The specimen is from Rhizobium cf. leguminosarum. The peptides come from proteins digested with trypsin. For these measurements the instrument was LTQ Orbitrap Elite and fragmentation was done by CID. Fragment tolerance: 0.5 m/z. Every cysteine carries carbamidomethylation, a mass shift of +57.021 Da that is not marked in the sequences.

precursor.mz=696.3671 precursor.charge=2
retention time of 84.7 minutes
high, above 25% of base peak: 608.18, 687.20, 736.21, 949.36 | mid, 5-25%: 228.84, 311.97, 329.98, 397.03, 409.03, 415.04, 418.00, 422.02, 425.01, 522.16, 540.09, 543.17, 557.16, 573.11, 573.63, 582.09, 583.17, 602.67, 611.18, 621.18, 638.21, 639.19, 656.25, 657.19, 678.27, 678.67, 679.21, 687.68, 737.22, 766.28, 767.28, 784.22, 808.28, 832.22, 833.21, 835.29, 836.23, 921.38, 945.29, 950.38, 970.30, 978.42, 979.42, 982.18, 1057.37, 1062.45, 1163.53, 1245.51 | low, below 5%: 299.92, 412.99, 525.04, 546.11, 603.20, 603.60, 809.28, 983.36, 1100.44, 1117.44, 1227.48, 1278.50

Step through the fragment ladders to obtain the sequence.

Taking the precursor at m/z 696.3671 with its charge of 2+, we get a neutral mass of 1390.720 Da.

From a start of water plus a proton (19.018), the y ions read from the C-terminal end:
y? 422.02: +403.00 = a stretch that the mass alone does not identify
y? 608.18: +186.16 = W
y? 679.21: +71.03 = A
y? 736.21: +57.00 = G
y? 835.29: +99.08 = V
y? 949.36: +114.07 = N
y? 1062.45: +113.09 = L/I
y? 1163.53: +101.08 = T
y? 1278.50: +114.97 = D
From the end of the y ladder to the whole peptide (MH+): 113.23 = L/I

b-ion series, N-terminus onward, starting at 1.007 (a proton):
b? 329.98: +328.97 = a stretch that the mass alone does not identify
b? 557.16: +227.18 = a gap that fits A + R, or K/Q + V, or L/I + N (order open)
b? 656.25: +99.09 = V
b? 784.22: +127.97 = a gap that fits K/Q, or A + G (order open)
b? 970.30: +186.08 = W
b? 1117.44: +147.14 = F
b? 1245.51: +128.07 = K/Q
MH+ minus water minus the last b ion: 128.21 = K/Q

The matching peptide is IDTINVGAWFQK; 1390.725 Da is its calculated mass. The masses do not tell L from I or K from Q, so that choice is not read from the ladders.

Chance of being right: 99%
Assignments: b3-H2O at 311.97, b3 at 329.98, a4 at 415.04, y3 at 422.02, b4-H2O at 425.01, b5-NH3 at 540.09, b5 at 557.16, y10 2+ at 582.09, y4 at 608.18, b6-H2O at 638.21, b6 at 656.25, b6 isotope at 657.19, y5 at 679.21, parent-H2O 2+ at 687.20, y6 at 736.21, y6 isotope at 737.22, b8-H2O at 766.28, b8-NH3 at 767.28, b8 at 784.22, y7 at 835.29, y7 isotope at 836.23, y8 at 949.36, y8 isotope at 950.38, b9 at 970.30, y9 at 1062.45, b10-NH3 at 1100.44, b10 at 1117.44, y10 at 1163.53, b11-H2O at 1227.48, b11 at 1245.51, y11 at 1278.50